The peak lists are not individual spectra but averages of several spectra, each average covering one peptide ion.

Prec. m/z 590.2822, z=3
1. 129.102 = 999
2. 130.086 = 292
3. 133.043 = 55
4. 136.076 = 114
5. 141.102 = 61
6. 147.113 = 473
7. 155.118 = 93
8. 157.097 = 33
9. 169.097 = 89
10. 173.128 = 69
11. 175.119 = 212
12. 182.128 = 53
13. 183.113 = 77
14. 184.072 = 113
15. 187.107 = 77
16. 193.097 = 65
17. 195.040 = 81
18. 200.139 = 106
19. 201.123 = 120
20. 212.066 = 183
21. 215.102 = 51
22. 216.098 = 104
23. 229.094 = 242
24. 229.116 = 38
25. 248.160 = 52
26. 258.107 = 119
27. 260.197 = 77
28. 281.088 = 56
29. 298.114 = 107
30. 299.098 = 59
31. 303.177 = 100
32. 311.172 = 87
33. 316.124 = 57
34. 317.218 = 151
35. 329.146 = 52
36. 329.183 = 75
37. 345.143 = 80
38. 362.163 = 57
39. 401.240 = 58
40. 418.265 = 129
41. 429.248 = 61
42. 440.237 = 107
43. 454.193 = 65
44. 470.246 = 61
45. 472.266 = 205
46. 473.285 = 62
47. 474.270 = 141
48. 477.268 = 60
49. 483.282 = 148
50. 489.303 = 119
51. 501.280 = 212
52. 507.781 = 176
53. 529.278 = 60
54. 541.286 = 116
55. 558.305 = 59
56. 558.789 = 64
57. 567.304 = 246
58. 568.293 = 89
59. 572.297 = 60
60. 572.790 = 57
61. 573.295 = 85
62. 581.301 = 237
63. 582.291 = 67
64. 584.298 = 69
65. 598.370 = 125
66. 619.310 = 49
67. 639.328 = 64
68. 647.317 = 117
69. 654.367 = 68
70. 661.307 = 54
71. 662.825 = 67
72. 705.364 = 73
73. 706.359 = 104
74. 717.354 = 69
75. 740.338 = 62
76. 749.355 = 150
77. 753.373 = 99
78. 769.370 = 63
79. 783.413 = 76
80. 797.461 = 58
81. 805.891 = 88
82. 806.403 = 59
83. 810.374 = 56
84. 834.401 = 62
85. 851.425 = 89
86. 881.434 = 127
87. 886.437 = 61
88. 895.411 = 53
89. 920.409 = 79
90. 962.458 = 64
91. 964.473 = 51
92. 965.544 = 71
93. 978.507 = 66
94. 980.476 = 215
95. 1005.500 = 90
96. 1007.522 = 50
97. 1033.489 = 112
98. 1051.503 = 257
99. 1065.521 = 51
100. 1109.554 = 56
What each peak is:
175.119  y1 +R
303.177  y2 +Q
440.237  y3 +H
568.293  y4 +Q
639.328  y5 +A
753.373  y6 +N
881.434  y7 +Q
1109.554  y9 +EV
619.310  y10(2+) +Q
662.825  y11(2+) +S
229.094  b2 +NN
316.124  b3 +S
212.066  b2-NH3
298.114  b3-H2O
299.098  b3-NH3
Peptide: NNSL[+15.9949]SQEVQNAQHQR - confident
Backbone bonds with an ion: 12 of 14 | Protein match: Cell division protein ZapB (zapB, P0AF36) | Location: 36-50 | Taxon: Escherichia coli | Order not fixed by the main ion series: E7-V8

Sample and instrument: The specimen is from Escherichia coli. The data were collected using HCD fragmentation.